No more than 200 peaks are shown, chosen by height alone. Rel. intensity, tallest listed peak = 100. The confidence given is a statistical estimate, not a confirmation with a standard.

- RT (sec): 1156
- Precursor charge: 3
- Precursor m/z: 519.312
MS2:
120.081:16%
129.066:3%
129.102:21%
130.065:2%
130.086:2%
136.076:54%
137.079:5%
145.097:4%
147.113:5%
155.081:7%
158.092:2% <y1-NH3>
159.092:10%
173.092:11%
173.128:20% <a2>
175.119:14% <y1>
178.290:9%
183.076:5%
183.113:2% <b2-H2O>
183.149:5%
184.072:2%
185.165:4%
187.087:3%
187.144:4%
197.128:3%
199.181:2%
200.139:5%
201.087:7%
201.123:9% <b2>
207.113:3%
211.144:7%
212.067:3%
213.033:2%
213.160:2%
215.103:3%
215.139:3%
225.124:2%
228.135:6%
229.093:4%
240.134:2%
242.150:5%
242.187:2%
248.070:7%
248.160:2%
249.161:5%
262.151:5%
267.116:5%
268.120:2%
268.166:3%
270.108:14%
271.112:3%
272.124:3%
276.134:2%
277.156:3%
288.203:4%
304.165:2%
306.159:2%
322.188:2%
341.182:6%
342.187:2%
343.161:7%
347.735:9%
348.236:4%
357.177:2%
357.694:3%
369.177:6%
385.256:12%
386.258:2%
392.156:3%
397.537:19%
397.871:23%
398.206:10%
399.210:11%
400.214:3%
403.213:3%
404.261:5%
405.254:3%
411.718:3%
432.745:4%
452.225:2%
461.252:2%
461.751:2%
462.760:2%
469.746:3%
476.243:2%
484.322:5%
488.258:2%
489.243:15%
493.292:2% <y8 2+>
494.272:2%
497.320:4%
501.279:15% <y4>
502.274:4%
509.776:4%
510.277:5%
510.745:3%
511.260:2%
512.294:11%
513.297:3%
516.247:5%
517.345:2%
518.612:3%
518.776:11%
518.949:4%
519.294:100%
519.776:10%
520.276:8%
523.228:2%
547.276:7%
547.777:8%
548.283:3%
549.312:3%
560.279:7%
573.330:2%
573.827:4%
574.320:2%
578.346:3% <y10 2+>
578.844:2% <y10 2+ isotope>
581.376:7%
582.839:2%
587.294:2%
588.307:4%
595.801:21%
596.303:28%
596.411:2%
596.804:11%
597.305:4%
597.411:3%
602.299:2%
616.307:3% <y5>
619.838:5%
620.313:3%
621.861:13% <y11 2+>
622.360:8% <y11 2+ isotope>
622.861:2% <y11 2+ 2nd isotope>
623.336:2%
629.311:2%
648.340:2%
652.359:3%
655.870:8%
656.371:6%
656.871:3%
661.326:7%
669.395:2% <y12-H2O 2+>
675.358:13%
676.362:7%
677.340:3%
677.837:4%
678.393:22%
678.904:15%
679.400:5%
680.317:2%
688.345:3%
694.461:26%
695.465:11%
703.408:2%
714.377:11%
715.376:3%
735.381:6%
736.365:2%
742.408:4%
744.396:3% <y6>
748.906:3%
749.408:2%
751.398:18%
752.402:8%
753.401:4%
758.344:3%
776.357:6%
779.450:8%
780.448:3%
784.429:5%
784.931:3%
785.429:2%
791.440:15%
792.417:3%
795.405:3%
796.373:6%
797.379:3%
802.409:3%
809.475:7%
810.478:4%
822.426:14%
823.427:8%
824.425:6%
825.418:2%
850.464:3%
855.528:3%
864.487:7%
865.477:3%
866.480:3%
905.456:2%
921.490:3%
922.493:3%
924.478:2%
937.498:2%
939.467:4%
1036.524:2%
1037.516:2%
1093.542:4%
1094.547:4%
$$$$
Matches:
1) SLLSGLLKKDPTQR - 90%
Elemental formula: C68H122N20O21
Calculated mass: 1554.9093 Da
Cleavages seen: 8 of 13
Species: Mus musculus
Neutral mass: 1554.914 Da
Stretches of unproven order: S1-L2, G5-L6, L7-K8, P11-Q13

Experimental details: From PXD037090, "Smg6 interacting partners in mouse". The sample is from Mus musculus. Experimental condition: material: chromatoid body from testis; genotype: Smg6 germ-cell conditional knockout (Ngn3-Cre); extract: DDX4 immunoprecipitation (chromatoid body isolation). Proteolysis: trypsin. Spectra from LTQ Orbitrap Elite, fragmentation method HCD.